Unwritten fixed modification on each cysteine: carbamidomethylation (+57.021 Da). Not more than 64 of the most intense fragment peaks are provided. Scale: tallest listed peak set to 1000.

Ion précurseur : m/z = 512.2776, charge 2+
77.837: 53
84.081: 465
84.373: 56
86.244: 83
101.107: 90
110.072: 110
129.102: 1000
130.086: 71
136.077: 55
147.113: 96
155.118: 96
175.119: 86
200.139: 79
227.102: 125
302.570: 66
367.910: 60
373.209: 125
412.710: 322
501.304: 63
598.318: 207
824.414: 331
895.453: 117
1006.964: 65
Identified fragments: 84.081 = K-NH3 immonium, 101.107 = a1+, 129.102 = y1-H2O+, 130.086 = y1-NH3+, 147.113 = y1+, 200.139 = b2+, 373.209 = y3+, 412.710 = y8++, 598.318 = y6+, 824.414 = y8+, 895.453 = y9+
Proposed peptide: KAPEGPAPEK 99%
PTMs: none
Formula: C45H74N12O15
Precursor mass error: +1.0 ppm
Matched intensity: 76%
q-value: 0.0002
From protein: Dienelactone hydrolase domain-containing protein (ASPBRDRAFT_135409, A0A1L9U7C7)
Residues: 35-44
Measured neutral mass: 1022.541 Da
Order not fixed by the main ion series: P3-E4, G5-A7, P8-E9

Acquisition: This sample is of Aspergillus brasiliensis CBS 101740 origin. Experimental condition: strain: CBS 101740; material: conidia; treatment: pulsed light; dose: 1.24 J/cm2. Digestion was done with trypsin. Acquisition instrument: Q Exactive HF.